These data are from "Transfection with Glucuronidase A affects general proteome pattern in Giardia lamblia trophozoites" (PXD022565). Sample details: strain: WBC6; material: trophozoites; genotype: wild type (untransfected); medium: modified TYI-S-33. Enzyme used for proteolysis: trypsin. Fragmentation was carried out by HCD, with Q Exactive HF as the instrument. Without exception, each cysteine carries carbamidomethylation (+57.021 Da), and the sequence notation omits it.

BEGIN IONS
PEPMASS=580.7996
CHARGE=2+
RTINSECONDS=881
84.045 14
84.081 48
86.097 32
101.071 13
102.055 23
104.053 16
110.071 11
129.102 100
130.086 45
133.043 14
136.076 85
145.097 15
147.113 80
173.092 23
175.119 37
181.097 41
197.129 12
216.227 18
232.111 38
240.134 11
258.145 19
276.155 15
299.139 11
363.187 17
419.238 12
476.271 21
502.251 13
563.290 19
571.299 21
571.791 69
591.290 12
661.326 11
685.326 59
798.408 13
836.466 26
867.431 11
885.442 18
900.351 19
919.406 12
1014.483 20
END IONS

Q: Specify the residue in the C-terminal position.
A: That is lysine (K).

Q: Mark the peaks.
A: 147.11 = y1, 276.16 = y2, 363.19 = y3, 476.27 = y4, 685.33 = b6, 798.41 = b7, 885.44 = b8, 1014.48 = b9, 129.10 = y1-18, 130.09 = y1-17, 258.15 = y2-18, 867.43 = b8-18, 102.06 = a1, 571.79 = parent-18^2, 84.05 = immonium E-18, 84.08 = immonium K-17, 86.10 = immonium L/I

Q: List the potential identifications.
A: ERLNGDISEK
Confidence: 0.99

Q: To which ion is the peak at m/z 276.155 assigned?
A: Ion y2 is the peak at m/z 276.155: the last 2 residues (EK), charge 1+.